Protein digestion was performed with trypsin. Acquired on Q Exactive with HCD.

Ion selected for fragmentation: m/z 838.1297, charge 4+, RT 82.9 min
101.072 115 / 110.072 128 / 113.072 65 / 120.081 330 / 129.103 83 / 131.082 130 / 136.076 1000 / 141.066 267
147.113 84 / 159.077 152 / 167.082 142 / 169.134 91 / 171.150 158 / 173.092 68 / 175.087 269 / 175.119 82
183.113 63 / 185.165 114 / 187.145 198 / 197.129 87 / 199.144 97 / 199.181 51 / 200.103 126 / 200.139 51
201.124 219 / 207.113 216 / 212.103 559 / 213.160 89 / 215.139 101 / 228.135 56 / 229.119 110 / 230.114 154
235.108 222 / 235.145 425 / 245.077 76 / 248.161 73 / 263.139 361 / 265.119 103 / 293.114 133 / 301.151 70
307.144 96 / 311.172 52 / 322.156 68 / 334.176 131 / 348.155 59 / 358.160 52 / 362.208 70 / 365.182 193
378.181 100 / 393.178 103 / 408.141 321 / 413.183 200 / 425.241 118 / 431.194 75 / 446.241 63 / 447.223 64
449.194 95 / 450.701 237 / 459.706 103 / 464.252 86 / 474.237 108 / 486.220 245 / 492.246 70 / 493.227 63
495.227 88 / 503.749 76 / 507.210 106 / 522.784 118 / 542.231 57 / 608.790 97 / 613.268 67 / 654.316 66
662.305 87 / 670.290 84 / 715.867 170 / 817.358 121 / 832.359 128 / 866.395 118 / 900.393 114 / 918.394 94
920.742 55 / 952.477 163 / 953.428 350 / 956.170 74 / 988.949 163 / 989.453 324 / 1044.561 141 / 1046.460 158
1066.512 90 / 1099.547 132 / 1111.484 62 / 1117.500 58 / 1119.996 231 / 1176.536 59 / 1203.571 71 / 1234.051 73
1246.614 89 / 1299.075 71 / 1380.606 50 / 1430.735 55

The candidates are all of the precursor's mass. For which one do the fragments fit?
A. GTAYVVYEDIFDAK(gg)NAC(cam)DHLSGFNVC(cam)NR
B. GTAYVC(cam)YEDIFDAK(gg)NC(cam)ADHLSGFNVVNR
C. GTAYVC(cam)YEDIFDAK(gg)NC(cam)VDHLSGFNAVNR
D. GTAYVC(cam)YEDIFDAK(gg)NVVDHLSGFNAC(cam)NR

Option A, GTAYVVYEDIFDAK(gg)NAC(cam)DHLSGFNVC(cam)NR. Count the b and y ions that match: 17 for A, 7 for B, 7 for C and 8 for D.

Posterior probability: 0.99
Peak assignments:
136.076 imm. Y
212.103 b(3)-18
953.428 y(8)
120.081 imm. F
989.453 y(16)^2 iso1
408.141 int YED
141.066 b(2)-18
1119.996 y(18)^2
365.182 a(4)
988.949 y(16)^2
1046.460 y(17)^2
230.114 b(3)
159.077 b(2)
334.176 int AYV
131.082 a(2)
110.072 imm. H
832.359 y(14)^2
866.395 y(7)
474.237 b(5)-18
507.210 int VYED
393.178 b(4)
449.194 y(3)
1066.512 y(9)
662.305 y(5)
464.252 a(5)
175.119 y(1)
1234.051 y(20)^2
1203.571 y(10)
362.208 int YVV
492.246 b(5)
447.223 int IFDA
1111.484 y(18)-17^2
1176.536 y(19)^2
358.160 int EDI